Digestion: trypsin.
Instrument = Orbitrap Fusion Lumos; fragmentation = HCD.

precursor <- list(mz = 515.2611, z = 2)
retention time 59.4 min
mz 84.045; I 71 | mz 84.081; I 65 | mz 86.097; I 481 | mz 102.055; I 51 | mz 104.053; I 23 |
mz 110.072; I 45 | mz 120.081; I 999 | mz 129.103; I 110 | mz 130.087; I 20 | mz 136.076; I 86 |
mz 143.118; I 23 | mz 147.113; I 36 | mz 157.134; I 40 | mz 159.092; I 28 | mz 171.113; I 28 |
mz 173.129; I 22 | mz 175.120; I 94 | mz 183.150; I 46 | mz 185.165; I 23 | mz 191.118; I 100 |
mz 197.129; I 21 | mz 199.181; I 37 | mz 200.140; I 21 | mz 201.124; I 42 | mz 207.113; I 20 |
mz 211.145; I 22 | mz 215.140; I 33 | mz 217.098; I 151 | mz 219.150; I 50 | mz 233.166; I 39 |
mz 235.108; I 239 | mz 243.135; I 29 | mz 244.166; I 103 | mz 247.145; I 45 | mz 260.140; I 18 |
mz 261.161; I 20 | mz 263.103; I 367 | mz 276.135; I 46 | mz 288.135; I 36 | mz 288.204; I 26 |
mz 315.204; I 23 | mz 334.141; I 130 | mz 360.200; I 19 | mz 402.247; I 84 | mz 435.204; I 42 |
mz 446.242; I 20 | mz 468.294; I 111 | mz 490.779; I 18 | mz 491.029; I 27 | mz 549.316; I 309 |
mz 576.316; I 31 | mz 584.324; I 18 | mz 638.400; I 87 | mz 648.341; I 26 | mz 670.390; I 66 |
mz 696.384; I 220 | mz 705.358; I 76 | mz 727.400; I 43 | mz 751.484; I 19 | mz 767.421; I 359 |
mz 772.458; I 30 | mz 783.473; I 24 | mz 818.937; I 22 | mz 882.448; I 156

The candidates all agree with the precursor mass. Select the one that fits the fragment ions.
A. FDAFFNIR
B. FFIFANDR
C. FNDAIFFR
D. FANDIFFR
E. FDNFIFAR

A. The b and y ions that match come to 9 for A, 2 for B, 2 for C, 2 for D and 4 for E.

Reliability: secure, 99%
Peak assignments: immonium L/I 86.097 | immonium F 120.081 | y1 175.120 | a2 235.108 | b2 263.103 | y2 288.204 | b3 334.141 | y3 402.247 | y4 549.316 | y5 696.384 | y6 767.421 | y7 882.448